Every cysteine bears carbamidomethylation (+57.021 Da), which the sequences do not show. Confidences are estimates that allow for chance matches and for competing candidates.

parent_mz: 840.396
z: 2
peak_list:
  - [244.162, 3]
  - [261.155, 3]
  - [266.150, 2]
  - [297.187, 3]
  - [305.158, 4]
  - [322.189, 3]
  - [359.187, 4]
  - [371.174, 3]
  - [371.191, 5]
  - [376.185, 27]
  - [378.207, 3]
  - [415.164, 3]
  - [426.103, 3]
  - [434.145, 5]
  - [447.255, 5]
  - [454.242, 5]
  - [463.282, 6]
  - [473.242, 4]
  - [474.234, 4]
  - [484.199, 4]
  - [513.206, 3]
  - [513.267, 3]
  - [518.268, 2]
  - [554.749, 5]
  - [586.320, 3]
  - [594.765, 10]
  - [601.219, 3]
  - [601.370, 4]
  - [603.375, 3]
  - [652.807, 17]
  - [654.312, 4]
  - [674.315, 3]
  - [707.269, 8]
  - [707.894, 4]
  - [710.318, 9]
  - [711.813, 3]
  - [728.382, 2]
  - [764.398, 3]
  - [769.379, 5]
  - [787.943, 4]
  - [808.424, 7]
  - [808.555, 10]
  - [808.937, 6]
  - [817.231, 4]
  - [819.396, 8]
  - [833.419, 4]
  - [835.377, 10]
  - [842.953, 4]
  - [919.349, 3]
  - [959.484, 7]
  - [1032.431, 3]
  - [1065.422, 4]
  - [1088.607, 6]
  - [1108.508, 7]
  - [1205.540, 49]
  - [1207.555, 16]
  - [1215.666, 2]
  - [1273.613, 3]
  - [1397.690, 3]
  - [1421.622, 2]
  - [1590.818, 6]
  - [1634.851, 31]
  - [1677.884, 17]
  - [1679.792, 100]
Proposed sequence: FLDVPLCKEDCQR
Assignment confidence: almost certain
Also possible: none in contention
Calculated mass: 1678.7807 Da
Backbone bonds with an ion: 6 of 12
Protein: Folate receptor beta (FOLR2, P14207)
Peaks accounted for: 261.155 b2, 371.174 internal PLC, 376.185 b3, 554.749 y8(2+), 594.765 y9-NH3(2+), 652.807 y10(2+), 707.269 y5, 710.318 y11(2+), 835.377 y6, 1108.508 y8, 1205.540 y9, 1679.792 parent

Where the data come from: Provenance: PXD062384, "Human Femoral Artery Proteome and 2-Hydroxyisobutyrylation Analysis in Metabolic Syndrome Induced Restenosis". The sample is from Homo sapiens. The enzyme used for digestion was trypsin. The measurements were made on timsTOF Pro. Where isotope peaks gave a fragment's charge, it was converted to its singly charged m/z.